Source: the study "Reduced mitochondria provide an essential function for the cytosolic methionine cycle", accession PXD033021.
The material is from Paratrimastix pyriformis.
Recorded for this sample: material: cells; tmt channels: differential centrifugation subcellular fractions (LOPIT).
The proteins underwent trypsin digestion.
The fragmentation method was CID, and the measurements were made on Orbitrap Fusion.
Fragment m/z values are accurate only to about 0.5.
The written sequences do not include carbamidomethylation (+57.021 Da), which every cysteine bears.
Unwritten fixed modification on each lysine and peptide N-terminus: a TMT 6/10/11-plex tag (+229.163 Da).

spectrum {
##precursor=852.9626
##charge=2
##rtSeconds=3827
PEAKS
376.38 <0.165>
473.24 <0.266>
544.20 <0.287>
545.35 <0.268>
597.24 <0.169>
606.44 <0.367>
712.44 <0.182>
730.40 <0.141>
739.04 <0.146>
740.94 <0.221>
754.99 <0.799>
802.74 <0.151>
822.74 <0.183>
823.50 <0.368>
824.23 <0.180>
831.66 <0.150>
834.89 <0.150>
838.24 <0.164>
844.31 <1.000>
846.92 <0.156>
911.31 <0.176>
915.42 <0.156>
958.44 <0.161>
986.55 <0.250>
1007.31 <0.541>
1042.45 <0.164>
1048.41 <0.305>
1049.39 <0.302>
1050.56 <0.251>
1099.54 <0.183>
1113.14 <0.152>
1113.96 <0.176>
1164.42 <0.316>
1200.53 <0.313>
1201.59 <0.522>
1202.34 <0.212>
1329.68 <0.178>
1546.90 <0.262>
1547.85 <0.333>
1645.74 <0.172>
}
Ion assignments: [(376.38, "y1+"), (606.44, "y3+"), (712.44, "b5-H2O+"), (730.40, "b5+"), (915.42, "b7+"), (958.44, "a8+ or y7-NH3+"), (986.55, "b8+"), (1099.54, "b9+"), (1200.53, "b10+"), (1201.59, "y9-NH3+"), (1329.68, "b11+")]
Rank 1: EGANENAALTEK (confidence 99%)
Modifications: only the fixed ones
Elemental formula: C66[13C]8H123N17[15N]2O26
Error: +0.6 ppm
Matched intensity: 25%
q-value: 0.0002
From protein: Signal recognition particle receptor subunit beta (PAPYR_1395, A0ABQ8USW6)
Order taken from the database: E1-E5, N6-A7